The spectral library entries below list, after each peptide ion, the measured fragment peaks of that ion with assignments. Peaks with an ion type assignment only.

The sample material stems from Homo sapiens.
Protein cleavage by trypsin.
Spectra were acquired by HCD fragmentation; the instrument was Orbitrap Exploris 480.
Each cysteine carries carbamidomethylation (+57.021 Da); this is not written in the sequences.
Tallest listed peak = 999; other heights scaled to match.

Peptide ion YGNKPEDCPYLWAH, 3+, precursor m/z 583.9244
110.071 156 H immonium
133.043 201 C(cam) immonium
136.075 999 Y immonium
156.076 608 y1
221.092 109 b2
227.114 264 y2
374.206 115 internal-PYL
393.699 224 y6 2+
413.194 309 y3
502.163 101 internal-PEDC
526.277 261 y4
644.278 149 y10 2+
689.342 256 y5
786.387 394 y6
804.351 207 b7
964.389 234 b8
Confidence in the match: 0.99

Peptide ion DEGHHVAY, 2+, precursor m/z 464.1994
110.071 206 H immonium
136.075 437 Y immonium
171.112 91 internal-VA
182.080 741 y1
217.081 431 a2
245.075 224 b2
253.117 337 y2
288.611 78 b5 2+
332.145 162 internal-GHH
338.144 280 b6 2+
373.662 254 b7 2+
406.688 72 y7 2+
431.210 187 internal-GHHV
439.157 135 b4
489.245 91 y4
548.219 259 a5
558.203 75 b5-H2O
576.213 999 b5
647.288 103 a6
675.281 410 b6
683.322 241 y6
746.320 254 b7
Confidence in the match: 0.99